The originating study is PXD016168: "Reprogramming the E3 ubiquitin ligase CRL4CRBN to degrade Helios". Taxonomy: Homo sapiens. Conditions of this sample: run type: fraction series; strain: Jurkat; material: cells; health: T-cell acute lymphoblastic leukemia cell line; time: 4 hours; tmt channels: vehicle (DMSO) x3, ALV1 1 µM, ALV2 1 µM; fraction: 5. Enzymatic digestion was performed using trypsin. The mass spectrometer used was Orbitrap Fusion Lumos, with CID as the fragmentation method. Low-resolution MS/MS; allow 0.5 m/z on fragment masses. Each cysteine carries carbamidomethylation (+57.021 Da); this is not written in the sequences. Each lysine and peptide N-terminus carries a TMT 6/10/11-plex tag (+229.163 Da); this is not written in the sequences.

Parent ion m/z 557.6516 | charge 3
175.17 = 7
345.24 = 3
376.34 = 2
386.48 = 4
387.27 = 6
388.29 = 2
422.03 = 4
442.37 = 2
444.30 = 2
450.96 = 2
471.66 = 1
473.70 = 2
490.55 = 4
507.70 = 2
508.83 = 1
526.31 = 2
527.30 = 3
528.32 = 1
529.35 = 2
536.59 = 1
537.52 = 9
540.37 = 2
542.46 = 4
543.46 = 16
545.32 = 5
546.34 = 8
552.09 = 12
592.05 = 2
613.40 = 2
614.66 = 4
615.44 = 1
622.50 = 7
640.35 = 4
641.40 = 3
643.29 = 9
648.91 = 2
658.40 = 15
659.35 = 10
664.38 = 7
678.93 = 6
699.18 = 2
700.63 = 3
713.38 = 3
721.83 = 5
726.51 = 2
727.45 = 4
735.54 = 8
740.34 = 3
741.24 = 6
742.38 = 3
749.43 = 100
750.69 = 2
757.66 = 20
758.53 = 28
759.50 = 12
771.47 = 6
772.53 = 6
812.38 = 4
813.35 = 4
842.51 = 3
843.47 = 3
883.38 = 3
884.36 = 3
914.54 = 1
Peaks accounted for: 175.17 -> y1 +R | 387.27 -> y3 +PD | 543.46 -> y4 +R | 758.53 -> y6 +TN | 450.96 -> y8^2 +AA | 345.24 -> b1 +D | 444.30 -> b2 +V | 545.32 -> b3 +T | 658.40 -> b4 +I | 771.47 -> b5 +L | 842.51 -> b6 +A | 643.29 -> b10^2 | 526.31 -> y4-17 | 527.30 -> b3-18 | 552.09 -> precursor-18^3 | 388.29 -> y3 isotope | 759.50 -> y6 isotope
Best match: DVTILAATNRPDR
Assignment confidence: 99%
Not ruled out: none in contention
Formula: C68[13C]4H124N21[15N]O23; Calculated monoisotopic mass: 1669.9314 Da; Source protein: ATPase family gene 2 protein homolog A (AFG2A, Q8NB90); Protein positions: 765-777; Organism: Homo sapiens; Precursor neutral mass: 1669.933 Da; Order not fixed by the main ion series: T8-N9, P11-D12